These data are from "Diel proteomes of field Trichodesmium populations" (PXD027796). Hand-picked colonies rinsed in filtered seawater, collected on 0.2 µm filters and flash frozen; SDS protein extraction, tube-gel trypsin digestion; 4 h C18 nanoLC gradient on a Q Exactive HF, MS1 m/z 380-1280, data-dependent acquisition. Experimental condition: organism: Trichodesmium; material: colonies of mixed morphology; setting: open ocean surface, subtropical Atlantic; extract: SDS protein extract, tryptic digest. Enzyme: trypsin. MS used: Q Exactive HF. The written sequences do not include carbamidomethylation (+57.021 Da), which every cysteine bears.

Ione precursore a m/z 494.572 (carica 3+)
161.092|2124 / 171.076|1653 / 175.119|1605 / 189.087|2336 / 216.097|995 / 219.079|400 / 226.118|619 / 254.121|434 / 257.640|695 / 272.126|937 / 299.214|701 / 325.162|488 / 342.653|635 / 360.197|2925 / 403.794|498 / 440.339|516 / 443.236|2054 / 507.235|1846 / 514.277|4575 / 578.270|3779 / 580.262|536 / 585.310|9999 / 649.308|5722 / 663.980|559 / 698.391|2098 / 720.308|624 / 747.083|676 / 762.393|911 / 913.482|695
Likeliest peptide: STTSQNTLAAM[Oxidation]ANR - 99%
PTMs: oxidation on M11; Formula: C57H100N20O24S; Theoretical neutral mass: 1480.6940 Da; Intensity explained: 81%; Backbone bonds with an ion: 7 of 13
Peaks accounted for: 161.092 is a(2) | 171.076 is b(2)-H2O | 175.119 is y(1) | 189.087 is b(2) | 216.097 is int SQ | 219.079 is int AM[Oxidation] | 254.121 is y(4)^2+ | 272.126 is b(3)-H2O | 325.162 is y(6)^2+ | 360.197 is y(3) | 443.236 is y(4)-CH4SO | 507.235 is y(4) | 578.270 is y(5) | 585.310 is y(6)-CH4SO | 649.308 is y(6) | 698.391 is y(7)-CH4SO | 720.308 is b(7) | 762.393 is y(7) | 913.482 is y(9)-CH4SO